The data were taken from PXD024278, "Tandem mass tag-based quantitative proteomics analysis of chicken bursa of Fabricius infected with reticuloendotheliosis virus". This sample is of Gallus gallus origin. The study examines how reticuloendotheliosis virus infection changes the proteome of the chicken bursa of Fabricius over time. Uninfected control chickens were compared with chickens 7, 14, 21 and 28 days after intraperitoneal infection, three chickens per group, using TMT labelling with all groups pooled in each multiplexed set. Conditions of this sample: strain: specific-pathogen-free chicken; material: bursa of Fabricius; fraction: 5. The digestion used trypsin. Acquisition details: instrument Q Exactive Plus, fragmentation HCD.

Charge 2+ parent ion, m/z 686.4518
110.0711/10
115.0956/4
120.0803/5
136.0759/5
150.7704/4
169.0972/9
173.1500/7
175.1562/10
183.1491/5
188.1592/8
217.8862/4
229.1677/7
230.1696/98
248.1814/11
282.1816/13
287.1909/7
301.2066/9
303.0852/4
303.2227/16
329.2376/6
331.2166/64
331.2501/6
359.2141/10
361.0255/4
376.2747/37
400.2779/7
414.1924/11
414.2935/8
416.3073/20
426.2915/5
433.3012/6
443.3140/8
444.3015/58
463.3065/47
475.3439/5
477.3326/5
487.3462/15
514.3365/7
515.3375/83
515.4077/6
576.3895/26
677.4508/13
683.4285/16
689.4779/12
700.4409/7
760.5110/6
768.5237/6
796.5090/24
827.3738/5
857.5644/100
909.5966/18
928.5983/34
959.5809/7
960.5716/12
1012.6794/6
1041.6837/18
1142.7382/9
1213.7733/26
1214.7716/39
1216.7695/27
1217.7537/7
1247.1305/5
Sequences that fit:
* (+229.16)-TIAPALISK(+229.16) | 99%
Formula: C58[13C]8H116N12[15N]2O16; Theoretical neutral mass: 1370.8903 Da; Precursor error: -0.9 ppm; Explained intensity: 68%; Bonds covered: 8 of 8; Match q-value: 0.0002; Precursor neutral mass: 1370.889 Da; Residues the ladder does not order: none
Ions assigned:
110.0711/10 none
115.0956/4 none
120.0803/5 none
136.0759/5 none
150.7704/4 none
169.0972/9 internal-AP
173.1500/7 none
175.1562/10 none
183.1491/5 none
188.1592/8 none
217.8862/4 none
229.1677/7 none
230.1696/98 cleaved tag
248.1814/11 none
282.1816/13 internal-IAP
287.1909/7 none
301.2066/9 none
303.0852/4 none
303.2227/16 a(1)+
329.2376/6 none
331.2166/64 b(1)+
331.2501/6 none
359.2141/10 none
361.0255/4 none
376.2747/37 y(1)+
400.2779/7 none
414.1924/11 none
414.2935/8 none
416.3073/20 a(2)+
426.2915/5 b(2)-H2O+
433.3012/6 none
443.3140/8 none
444.3015/58 b(2)+
463.3065/47 y(2)+
475.3439/5 none
477.3326/5 none
487.3462/15 a(3)+
514.3365/7 none
515.3375/83 b(3)+
515.4077/6 none
576.3895/26 y(3)+
677.4508/13 precursor-H2O++
683.4285/16 b(5)+
689.4779/12 y(4)+
700.4409/7 none
760.5110/6 y(5)+
768.5237/6 none
796.5090/24 b(6)+
827.3738/5 none
857.5644/100 y(6)+
909.5966/18 b(7)+
928.5983/34 y(7)+
959.5809/7 none
960.5716/12 none
1012.6794/6 none
1041.6837/18 y(8)+
1142.7382/9 none
1213.7733/26 none
1214.7716/39 none
1216.7695/27 none
1217.7537/7 none
1247.1305/5 none